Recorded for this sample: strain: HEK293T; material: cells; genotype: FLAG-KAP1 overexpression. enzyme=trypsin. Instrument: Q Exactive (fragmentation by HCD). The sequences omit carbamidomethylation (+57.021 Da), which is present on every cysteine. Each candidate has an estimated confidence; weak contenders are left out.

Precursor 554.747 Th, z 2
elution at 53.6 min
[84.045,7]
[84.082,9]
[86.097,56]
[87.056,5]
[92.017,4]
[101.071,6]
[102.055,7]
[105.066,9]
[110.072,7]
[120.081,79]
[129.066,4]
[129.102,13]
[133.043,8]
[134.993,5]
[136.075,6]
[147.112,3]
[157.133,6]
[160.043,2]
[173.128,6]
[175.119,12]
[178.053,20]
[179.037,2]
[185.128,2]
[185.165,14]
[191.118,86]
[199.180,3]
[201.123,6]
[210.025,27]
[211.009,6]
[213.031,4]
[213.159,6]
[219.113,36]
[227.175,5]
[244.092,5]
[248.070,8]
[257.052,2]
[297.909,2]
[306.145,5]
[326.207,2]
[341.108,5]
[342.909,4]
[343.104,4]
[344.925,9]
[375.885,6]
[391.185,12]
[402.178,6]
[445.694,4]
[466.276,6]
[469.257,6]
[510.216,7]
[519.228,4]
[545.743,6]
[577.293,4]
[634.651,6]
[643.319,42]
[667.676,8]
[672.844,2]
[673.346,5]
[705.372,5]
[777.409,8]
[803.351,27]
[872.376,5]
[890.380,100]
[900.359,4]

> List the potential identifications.
1. AFSCSSFFR (99%)

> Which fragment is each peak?
120.081: immonium F, 133.043: immonium C(cam), 175.119: y1, 191.118: a2, 219.113: b2, 248.070: int SC, 306.145: b3, 402.178: y6++, 445.694: y7++, 469.257: y3, 519.228: y8++, 545.743: parent-H2O++, 643.319: y5, 803.351: y6, 872.376: y7-H2O, 890.380: y7

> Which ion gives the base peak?
At m/z 890.380: y7, corresponding to the last 7 residues (SCSSFFR), charge 1+.